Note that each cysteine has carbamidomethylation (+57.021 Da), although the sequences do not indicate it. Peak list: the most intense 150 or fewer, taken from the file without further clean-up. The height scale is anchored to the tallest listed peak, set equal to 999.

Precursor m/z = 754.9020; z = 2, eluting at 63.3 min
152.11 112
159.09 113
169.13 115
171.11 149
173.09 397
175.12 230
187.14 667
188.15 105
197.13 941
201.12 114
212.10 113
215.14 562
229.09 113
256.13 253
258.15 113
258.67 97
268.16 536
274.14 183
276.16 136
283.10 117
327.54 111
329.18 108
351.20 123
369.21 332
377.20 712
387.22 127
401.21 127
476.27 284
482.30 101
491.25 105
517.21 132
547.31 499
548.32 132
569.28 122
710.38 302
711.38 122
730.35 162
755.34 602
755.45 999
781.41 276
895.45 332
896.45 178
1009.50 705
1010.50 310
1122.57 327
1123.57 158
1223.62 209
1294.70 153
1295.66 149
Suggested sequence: LTATLNNAYAVTEK
Match confidence: 99%
Modified residues: none; Calculated mass: 1507.7882 Da; Share of listed intensity explained: 73%; Measured neutral mass: 1507.789 Da
Ion assignments: 276.16 -> y2, 377.20 -> y3, 476.27 -> y4, 547.31 -> y5, 710.38 -> y6, 781.41 -> y7, 895.45 -> y8, 1009.50 -> y9, 1122.57 -> y10, 1223.62 -> y11, 215.14 -> b2, 387.22 -> b4, 258.15 -> y2-H2O, 197.13 -> b2-H2O, 268.16 -> b3-H2O, 369.21 -> b4-H2O, 482.30 -> b5-H2O, 187.14 -> a2, 171.11 -> int AV, 173.09 -> int TA, 201.12 -> int VT, 229.09 -> int NN, 256.13 -> int TAT-H2O, 274.14 -> int TAT, 329.18 -> int TLN, 401.21 -> int AVTE, 188.15 -> a2 iso1, 548.32 -> y5 iso1, 711.38 -> y6 iso1, 896.45 -> y8 iso1, 1010.50 -> y9 iso1, 1123.57 -> y10 iso1

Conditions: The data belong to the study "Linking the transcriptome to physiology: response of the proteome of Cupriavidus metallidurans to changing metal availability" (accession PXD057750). Taxon: Cupriavidus metallidurans CH34. Experimental condition: medium: Tris-buffered mineral salt medium with sodium gluconate. Digestion of the proteins employed trypsin. Instrument: Orbitrap Exploris 480 (fragmentation by HCD).